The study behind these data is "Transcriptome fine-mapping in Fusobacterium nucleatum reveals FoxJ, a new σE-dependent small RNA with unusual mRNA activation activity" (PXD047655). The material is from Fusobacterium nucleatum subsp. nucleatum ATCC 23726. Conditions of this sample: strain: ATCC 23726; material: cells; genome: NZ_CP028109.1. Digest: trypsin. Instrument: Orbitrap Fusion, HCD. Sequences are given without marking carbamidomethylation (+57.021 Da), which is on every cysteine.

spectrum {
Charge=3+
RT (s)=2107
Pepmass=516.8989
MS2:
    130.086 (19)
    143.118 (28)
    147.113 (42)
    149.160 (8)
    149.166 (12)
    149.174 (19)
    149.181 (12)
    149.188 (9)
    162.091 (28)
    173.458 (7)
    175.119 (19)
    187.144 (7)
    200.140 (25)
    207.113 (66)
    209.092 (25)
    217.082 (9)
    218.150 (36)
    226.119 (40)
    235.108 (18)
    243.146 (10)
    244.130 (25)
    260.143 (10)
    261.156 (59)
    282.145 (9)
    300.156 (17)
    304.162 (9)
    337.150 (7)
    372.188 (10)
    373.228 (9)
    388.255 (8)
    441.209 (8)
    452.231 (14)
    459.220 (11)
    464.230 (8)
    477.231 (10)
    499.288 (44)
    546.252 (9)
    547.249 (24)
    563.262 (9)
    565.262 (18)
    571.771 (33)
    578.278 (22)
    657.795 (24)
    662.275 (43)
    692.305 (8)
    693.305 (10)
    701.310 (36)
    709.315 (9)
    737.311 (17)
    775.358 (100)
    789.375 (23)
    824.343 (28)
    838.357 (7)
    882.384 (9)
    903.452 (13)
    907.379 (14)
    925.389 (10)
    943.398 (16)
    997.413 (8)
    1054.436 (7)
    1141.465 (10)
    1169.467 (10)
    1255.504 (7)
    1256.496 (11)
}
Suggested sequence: FSGDGK(me)SYDTSENK
Certainty: fairly high
Theoretical neutral mass: 1547.6740 Da; Bond coverage: 9 of 13; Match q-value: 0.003; Taxon: Fusobacterium nucleatum; Neutral mass: 1547.675 Da
Fragment ions:
* 130.086 = y1-NH3
* 147.113 = y1
* 207.113 = a2
* 235.108 = b2
* 243.146 = y2-H2O
* 244.130 = y2-NH3
* 261.156 = y2
* 372.188 = y3-H2O
* 459.220 = y4-H2O
* 477.231 = y4
* 563.262 = y10-NH3^2
* 571.771 = y10^2
* 578.278 = y5
* 657.795 = y12^2
* 692.305 = y13-H2O^2
* 693.305 = y6
* 701.310 = y13^2
* 925.389 = y8-H2O
* 943.398 = y8